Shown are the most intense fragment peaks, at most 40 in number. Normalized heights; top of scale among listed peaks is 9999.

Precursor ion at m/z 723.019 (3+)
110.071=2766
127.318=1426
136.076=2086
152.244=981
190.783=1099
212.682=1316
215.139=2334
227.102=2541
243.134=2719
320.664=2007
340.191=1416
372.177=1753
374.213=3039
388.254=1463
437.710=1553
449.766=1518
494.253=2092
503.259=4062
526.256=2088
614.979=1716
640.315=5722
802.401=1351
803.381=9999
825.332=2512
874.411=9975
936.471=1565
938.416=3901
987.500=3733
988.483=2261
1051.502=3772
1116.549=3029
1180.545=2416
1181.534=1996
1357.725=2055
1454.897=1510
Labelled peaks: 374.213 y4, 503.259 y5, 640.315 y6, 320.664 y6(2+), 803.381 y7, 874.411 y8, 437.710 y8(2+), 987.500 y9, 494.253 y9(2+), 1116.549 y10, 825.332 b8, 938.416 b9, 1051.502 b10, 526.256 b10(2+), 1180.545 b11, 215.139 int. EL-CO, 243.134 int. EL, 110.071 H immonium, 136.076 Y immonium
Candidate: DPTHSSAELLELAYHEAAGR (confidence 0.90)
PTMs: none
Elemental formula: C93H143N27O33
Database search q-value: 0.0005
Observed mass: 2166.035 Da

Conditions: Enzymatic digestion was performed using trypsin. Source instrument: Orbitrap Fusion Lumos.